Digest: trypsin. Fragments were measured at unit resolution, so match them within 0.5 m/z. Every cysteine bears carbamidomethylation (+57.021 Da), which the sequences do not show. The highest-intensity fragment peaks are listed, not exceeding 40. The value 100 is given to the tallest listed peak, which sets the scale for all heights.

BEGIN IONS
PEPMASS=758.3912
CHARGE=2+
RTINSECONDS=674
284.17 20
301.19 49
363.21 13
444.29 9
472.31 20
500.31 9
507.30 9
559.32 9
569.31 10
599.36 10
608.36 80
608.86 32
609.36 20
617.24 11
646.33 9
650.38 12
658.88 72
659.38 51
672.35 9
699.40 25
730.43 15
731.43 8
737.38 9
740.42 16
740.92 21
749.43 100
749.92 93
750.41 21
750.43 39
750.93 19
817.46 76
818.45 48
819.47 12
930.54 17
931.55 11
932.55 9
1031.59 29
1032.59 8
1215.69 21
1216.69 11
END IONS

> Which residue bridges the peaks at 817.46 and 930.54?
They sit 113.08 apart, and that matches leucine or isoleucine (L/I) (residue mass 113.08).

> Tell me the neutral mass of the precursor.
The neutral mass is 1514.768 Da, from (m/z − 1.00728) × 2.

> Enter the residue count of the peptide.
The peptide has 14 residues.

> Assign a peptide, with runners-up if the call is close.
QATPSTISADQIQR [0.99]

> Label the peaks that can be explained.
284.17 b3-NH3, 301.19 b3, 507.30 y9-H2O^2, 569.31 b6-NH3, 599.36 y11-H2O^2, 608.36 y11^2, 658.88 y12^2, 659.38 y5, 699.40 b7, 730.43 y6, 731.43 y6+i, 749.43 parent-H2O^2, 817.46 y7, 818.45 y7+i, 930.54 y8, 931.55 y8+i, 1031.59 y9, 1032.59 y9+i, 1215.69 y11, 1216.69 y11+i

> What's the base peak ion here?
The m/z 749.43 peak is parent-H2O^2, meaning the whole peptide after loss of water.

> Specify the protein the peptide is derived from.
Vacuolar zinc transporter ZRC1 (ZRC1, P20107), residues 296 to 309.